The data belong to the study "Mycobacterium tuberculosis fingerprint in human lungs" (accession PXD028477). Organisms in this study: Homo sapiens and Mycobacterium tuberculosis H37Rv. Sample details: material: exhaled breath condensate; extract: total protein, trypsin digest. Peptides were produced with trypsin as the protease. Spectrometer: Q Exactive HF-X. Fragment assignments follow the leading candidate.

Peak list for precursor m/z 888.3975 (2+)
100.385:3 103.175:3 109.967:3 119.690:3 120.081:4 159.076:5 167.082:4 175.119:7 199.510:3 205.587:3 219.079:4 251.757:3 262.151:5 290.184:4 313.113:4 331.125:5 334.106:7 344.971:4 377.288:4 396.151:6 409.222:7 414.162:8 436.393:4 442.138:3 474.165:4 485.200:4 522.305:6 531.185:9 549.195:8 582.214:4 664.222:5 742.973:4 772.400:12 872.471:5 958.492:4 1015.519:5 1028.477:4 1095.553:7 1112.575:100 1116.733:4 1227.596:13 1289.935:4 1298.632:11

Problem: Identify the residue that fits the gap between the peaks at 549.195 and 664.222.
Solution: The distance between the peaks is 115.027, which fits the residue mass of aspartate (D), 115.027.

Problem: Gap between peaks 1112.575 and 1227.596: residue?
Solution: The gap equals 115.021 and corresponds to aspartate (D), which has a residue mass of 115.027.

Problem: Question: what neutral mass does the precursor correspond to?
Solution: Taking the proton mass 1.00728 off the m/z and then multiplying by 2 gives 1774.780 Da.

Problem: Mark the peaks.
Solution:
* 120.081 = immonium F
* 159.076 = int GT
* 175.119 = y1
* 219.079 = int M(+15.99)A
* 262.151 = y2
* 313.113 = b4-H2O
* 331.125 = b4
* 334.106 = int M(+15.99)AD
* 409.222 = y3
* 414.162 = b5-CH4SO
* 485.200 = b6-CH4SO
* 522.305 = y4
* 531.185 = b6-H2O
* 549.195 = b6
* 664.222 = b7
* 772.400 = y6
* 958.492 = y8
* 1015.519 = y9
* 1095.553 = y10-NH3
* 1112.575 = y10
* 1227.596 = y11
* 1298.632 = y12

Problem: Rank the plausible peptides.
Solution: N(+0.98)GGTM(+15.99)ADPGSVSYLFSR (0.95)

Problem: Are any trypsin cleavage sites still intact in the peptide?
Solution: None were missed.

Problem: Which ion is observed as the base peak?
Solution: The ion observed at m/z 1112.575 is y10. It represents the last 10 residues (PGSVSYLFSR), charge 1+.

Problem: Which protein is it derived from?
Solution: Probable transcriptional regulatory protein Rv2603c (Rv2603c, P9WGA5, Mycobacterium tuberculosis), residues 121 to 137.

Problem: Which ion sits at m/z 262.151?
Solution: The peak at m/z 262.151 comes from y2, that is, the last 2 residues (SR), charge 1+.